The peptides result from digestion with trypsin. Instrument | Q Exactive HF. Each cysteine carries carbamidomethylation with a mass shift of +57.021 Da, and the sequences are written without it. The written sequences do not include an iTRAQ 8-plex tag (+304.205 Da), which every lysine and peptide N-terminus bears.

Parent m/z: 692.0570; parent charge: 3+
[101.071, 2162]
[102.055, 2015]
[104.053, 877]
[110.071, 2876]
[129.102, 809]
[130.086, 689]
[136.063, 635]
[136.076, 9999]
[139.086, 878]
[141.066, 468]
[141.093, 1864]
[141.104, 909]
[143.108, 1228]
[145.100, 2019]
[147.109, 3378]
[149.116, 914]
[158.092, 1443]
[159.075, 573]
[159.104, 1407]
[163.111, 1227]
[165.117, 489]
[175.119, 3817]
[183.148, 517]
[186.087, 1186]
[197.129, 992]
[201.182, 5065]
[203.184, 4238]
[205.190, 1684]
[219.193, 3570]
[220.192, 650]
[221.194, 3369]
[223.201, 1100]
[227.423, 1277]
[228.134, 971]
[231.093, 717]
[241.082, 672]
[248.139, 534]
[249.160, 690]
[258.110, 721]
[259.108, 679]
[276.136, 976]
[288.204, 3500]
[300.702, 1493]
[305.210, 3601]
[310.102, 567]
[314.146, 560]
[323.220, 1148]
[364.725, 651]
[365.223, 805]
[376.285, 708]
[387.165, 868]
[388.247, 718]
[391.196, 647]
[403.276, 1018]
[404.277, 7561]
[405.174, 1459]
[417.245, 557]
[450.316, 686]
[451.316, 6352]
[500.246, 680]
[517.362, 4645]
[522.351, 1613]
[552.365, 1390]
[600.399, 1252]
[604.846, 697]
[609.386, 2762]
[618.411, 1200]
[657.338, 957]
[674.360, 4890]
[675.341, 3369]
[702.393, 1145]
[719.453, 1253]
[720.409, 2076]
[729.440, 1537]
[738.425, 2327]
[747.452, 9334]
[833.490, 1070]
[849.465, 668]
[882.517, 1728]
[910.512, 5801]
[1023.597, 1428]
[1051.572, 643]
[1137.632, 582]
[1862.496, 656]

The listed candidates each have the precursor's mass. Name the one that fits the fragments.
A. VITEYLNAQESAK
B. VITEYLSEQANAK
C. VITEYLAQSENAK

A, that is, VITEYLNAQESAK.

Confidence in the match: confident, 99%
Matched peaks: {"immonium Y": 136.076, "b4": 747.452, "b1": 404.277, "y1": 451.316, "b5": 910.512, "b2": 517.362, "intact tag": 305.210, "y3": 609.386, "y4": 738.425, "immonium Q": 101.071, "y4-H2O": 720.409, "immonium E": 102.055, "a5": 882.517, "y2": 522.351, "b4-H2O": 729.440, "b6": 1023.597, "a4": 719.453, "b3-H2O": 600.399, "b3": 618.411, "a1": 376.285, "y5-NH3": 849.465, "internal-YLN": 391.196, "y7": 1051.572, "b7": 1137.632, "internal-NAQ": 314.146}